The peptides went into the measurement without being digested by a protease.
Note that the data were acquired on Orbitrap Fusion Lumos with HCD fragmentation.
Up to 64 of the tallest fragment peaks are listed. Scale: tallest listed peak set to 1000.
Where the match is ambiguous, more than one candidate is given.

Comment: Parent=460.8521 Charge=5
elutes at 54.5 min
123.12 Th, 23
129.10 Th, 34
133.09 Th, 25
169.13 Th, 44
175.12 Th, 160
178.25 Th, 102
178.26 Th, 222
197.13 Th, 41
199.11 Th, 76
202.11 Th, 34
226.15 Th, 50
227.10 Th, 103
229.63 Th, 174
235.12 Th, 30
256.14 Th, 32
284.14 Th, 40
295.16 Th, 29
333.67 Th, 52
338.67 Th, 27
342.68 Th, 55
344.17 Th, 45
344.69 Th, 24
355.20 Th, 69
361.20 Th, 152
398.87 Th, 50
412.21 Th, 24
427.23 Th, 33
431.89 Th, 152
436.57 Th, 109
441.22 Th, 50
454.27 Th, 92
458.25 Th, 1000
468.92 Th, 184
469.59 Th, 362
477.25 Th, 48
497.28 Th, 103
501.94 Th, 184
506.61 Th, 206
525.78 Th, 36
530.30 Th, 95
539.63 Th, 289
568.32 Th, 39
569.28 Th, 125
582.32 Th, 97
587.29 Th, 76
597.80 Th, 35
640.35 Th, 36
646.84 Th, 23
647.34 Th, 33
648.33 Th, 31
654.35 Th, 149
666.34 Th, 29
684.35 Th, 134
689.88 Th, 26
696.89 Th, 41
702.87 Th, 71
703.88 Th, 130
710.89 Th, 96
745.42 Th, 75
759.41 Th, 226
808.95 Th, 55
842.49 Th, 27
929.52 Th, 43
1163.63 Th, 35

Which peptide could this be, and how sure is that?
VPKEPHSFQSRLPLPEPWR
Certainty: 99%

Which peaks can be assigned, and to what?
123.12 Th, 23 [?]
129.10 Th, 34 [?]
133.09 Th, 25 [?]
169.13 Th, 44 [a2]
175.12 Th, 160 [y1]
178.25 Th, 102 [?]
178.26 Th, 222 [?]
197.13 Th, 41 [b2]
199.11 Th, 76 [internal-EP-CO]
202.11 Th, 34 [?]
226.15 Th, 50 [internal-PK]
227.10 Th, 103 [internal-EP]
229.63 Th, 174 [y3^2+]
235.12 Th, 30 [internal-PH]
256.14 Th, 32 [internal-PW-CO]
284.14 Th, 40 [internal-PW]
295.16 Th, 29 [?]
333.67 Th, 52 [y5-H2O^2+]
338.67 Th, 27 [?]
342.68 Th, 55 [y5^2+]
344.17 Th, 45 [y2-NH3]
344.69 Th, 24 [b6^2+]
355.20 Th, 69 [internal-PKE]
361.20 Th, 152 [y2]
398.87 Th, 50 [?]
412.21 Th, 24 [?]
427.23 Th, 33 [?]
431.89 Th, 152 [b11^3+]
436.57 Th, 109 [?]
441.22 Th, 50 [y3-NH3]
454.27 Th, 92 [b4]
458.25 Th, 1000 [y3]
468.92 Th, 184 [?]
469.59 Th, 362 [b12^3+]
477.25 Th, 48 [?]
497.28 Th, 103 [?]
501.94 Th, 184 [b13^3+]
506.61 Th, 206 [?]
525.78 Th, 36 [b9^2+]
530.30 Th, 95 [?]
539.63 Th, 289 [b14^3+]
568.32 Th, 39 [?]
569.28 Th, 125 [b10^2+]
582.32 Th, 97 [?]
587.29 Th, 76 [y4]
597.80 Th, 35 [?]
640.35 Th, 36 [?]
646.84 Th, 23 [?]
647.34 Th, 33 [b11^2+]
648.33 Th, 31 [?]
654.35 Th, 149 [?]
666.34 Th, 29 [y5-H2O]
684.35 Th, 134 [y5]
689.88 Th, 26 [y11^2+]
696.89 Th, 41 [?]
702.87 Th, 71 [?]
703.88 Th, 130 [b12^2+]
710.89 Th, 96 [?]
745.42 Th, 75 [?]
759.41 Th, 226 [?]
808.95 Th, 55 [b14^2+]
842.49 Th, 27 [?]
929.52 Th, 43 [?]
1163.63 Th, 35 [?]

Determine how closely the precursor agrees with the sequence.
Error in ppm: +0.7 (calculated m/z 460.8518).